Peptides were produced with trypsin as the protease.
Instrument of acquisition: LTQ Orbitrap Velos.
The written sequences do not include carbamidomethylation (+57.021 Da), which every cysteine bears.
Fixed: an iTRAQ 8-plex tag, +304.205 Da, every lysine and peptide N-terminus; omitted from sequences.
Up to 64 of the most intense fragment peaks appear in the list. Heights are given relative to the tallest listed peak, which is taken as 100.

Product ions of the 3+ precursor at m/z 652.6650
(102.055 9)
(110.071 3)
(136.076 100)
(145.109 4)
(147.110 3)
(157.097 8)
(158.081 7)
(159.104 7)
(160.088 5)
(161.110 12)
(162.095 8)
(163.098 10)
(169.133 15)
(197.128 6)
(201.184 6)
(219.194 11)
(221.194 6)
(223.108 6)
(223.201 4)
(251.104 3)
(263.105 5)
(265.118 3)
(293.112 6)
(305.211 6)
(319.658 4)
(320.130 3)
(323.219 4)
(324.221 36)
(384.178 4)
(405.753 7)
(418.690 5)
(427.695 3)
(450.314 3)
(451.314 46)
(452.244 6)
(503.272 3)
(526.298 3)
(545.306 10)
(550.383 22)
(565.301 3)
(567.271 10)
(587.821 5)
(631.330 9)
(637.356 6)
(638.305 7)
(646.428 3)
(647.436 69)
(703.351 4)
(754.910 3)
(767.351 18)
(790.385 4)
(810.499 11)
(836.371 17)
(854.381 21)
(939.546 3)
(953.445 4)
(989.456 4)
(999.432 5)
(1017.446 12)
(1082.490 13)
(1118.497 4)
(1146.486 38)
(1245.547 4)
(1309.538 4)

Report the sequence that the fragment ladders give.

The precursor sits at m/z 652.6650 with charge 3+, so the neutral mass is 1954.973 Da.

We read the y series from the C-terminus, starting from water plus a proton (19.018):
y1 451.314: +432.296 = K(+304.21)
y2 550.383: +99.069 = V
y3 647.436: +97.053 = P
y4 810.499: +163.063 = Y
y5 939.546: +129.047 = E
Intact peptide (MH+) less the final y ion: 1016.43 = unidentified residues

From the N-terminus, the b series, with one proton (1.007) as its origin:
b1 452.244: +451.237 = M(+15.99) with the terminal +304.21
b2 567.271: +115.027 = D
b3 638.305: +71.034 = A
b4 767.351: +129.046 = E
b5 854.381: +87.030 = S
b6 1017.446: +163.065 = Y
b7 1146.486: +129.040 = E
b8 1309.538: +163.052 = Y
Step from the final b ion to the whole peptide (MH+ - H2O): 628.43 = unidentified residues

The matched peptide is M[Oxidation]DAESYEYPVK, calculated mass 1954.981 Da.

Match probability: 0.99
Peak annotations: 102.055 -> immonium E | 136.076 -> immonium Y | 169.133 -> internal PV-CO | 197.128 -> internal PV | 265.118 -> internal YE-CO | 293.112 -> internal YE | 305.211 -> cleaved tag | 324.221 -> y3(2+) | 405.753 -> y4(2+) | 451.314 -> y1 | 452.244 -> b1 | 503.272 -> b2-CH4SO | 550.383 -> y2 | 567.271 -> b2 | 631.330 -> precursor-CH4SO(3+) | 638.305 -> b3 | 647.436 -> y3 | 703.351 -> b4-CH4SO | 767.351 -> b4 | 790.385 -> b5-CH4SO | 810.499 -> y4 | 836.371 -> b5-H2O | 854.381 -> b5 | 939.546 -> y5 | 953.445 -> b6-CH4SO | 999.432 -> b6-H2O | 1017.446 -> b6 | 1082.490 -> b7-CH4SO | 1118.497 -> a7 | 1146.486 -> b7 | 1245.547 -> b8-CH4SO | 1309.538 -> b8